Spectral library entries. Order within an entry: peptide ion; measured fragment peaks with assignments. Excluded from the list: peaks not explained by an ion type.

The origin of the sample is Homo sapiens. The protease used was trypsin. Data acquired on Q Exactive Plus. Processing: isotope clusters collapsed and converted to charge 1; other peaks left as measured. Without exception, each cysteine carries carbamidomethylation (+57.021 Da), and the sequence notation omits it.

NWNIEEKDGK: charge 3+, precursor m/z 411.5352
(102.055 43.6) [immonium E]
(129.102 100.0) [y1-H2O]
(130.086 27.6) [y1-NH3]
(147.113 47.5) [y1]
(159.091 26.1) [immonium W]
(204.135 79.9) [y2]
(273.134 36.9) [a2]
(279.648 14.0) [y5-H2O(2+)]
(319.161 26.7) [y3]
(409.714 10.3) [y7(2+)]
(576.295 24.1) [y5]
(705.338 33.3) [y6]
(932.465 75.2) [y8]
Assignment confidence: 99%

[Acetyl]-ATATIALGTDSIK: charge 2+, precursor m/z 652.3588
(114.056 2.3) [b1]
(129.102 2.8) [y1-H2O]
(130.087 3.0) [y1-NH3]
(145.097 2.5) [internal TA-CO]
(147.113 7.7) [y1]
(173.092 4.0) [internal TA]
(197.092 25.0) [b2-H2O]
(215.103 21.9) [b2]
(256.129 10.3) [internal TAT-H2O]
(258.144 1.9) [a3]
(260.197 3.3) [y2]
(268.129 31.1) [b3-H2O]
(274.139 3.9) [internal TAT]
(286.140 27.5) [b3]
(286.174 2.1) [internal ATI]
(316.152 1.3) [internal DSI]
(347.229 10.6) [y3]
(359.192 2.1) [a4]
(361.136 2.2) [internal GTDS]
(369.177 77.3) [b4-H2O]
(387.187 31.5) [b4]
(462.255 6.3) [y4]
(482.261 51.4) [b5-H2O]
(500.272 19.6) [b5]
(553.297 6.6) [b6-H2O]
(563.303 9.8) [y5]
(571.308 28.3) [b6]
(586.829 5.2) [y12-H2O(2+)]
(602.312 3.3) [y6-H2O]
(620.325 72.3) [y6]
(643.351 8.5) [parent-H2O(2+)]
(684.393 2.1) [b7]
(715.402 1.9) [y7-H2O]
(733.409 48.2) [y7]
(786.435 3.7) [y8-H2O]
(804.445 100.0) [y8]
(899.514 1.5) [y9-H2O]
(917.530 40.7) [y9]
(1000.565 2.9) [y10-H2O]
(1018.577 43.5) [y10]
(1071.604 7.6) [y11-H2O]
(1089.613 5.2) [y11]
Assignment confidence: 99%

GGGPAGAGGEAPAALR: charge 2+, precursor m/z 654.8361
(102.055 2.0) [immonium E]
(169.097 3.3) [internal PA]
(175.119 8.8) [y1]
(226.119 6.0) [internal GPA]
(269.124 2.6) [b4]
(297.156 1.6) [internal PAGA]
(312.166 10.9) [a5]
(322.150 2.0) [b5-H2O]
(340.162 17.3) [b5]
(354.180 4.0) [internal PAGAG]
(369.188 3.2) [a6]
(379.171 4.1) [b6-H2O]
(397.181 12.9) [b6]
(430.276 4.5) [y4]
(440.226 3.6) [a7]
(450.209 32.2) [b7-H2O]
(468.219 11.9) [b7]
(507.228 5.5) [b8-H2O]
(525.240 2.4) [b8]
(527.331 13.7) [y5]
(597.818 13.0) [y14(2+)]
(645.832 15.7) [parent-H2O(2+)]
(727.408 3.3) [y7]
(782.334 2.6) [b11]
(784.430 17.9) [y8]
(841.453 100.0) [y9]
(912.491 40.1) [y10]
(969.511 48.0) [y11]
(1040.545 3.9) [y12]
(1137.600 41.1) [y13]
Assignment confidence: 99%

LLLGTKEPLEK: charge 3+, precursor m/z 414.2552
(102.055 1.5) [immonium E]
(129.102 20.1) [y1-H2O]
(130.086 9.7) [y1-NH3]
(147.113 15.5) [y1]
(159.076 1.2) [internal GT]
(171.113 2.2) [internal LG]
(183.149 3.5) [internal PL-CO]
(199.180 56.7) [a2]
(211.144 1.4) [internal PL]
(212.139 1.3) [internal TK-H2O]
(227.175 17.2) [b2]
(230.149 2.0) [internal TK]
(243.650 1.1) [y4(2+)]
(258.145 5.5) [y2-H2O]
(276.155 5.3) [y2]
(340.185 1.8) [internal EPL]
(416.213 1.3) [internal GTKE]
(468.281 3.6) [y4-H2O]
(486.292 14.6) [y4]
(597.326 4.2) [y5-H2O]
(615.334 6.6) [y5]
(743.430 7.6) [y6]
(844.475 12.6) [y7]
(883.487 7.2) [y8-H2O]
(901.499 60.3) [y8]
(996.569 16.9) [y9-H2O]
(1014.583 100.0) [y9]
(1109.652 1.8) [y10-H2O]
(1127.666 37.4) [y10]
Assignment confidence: 99%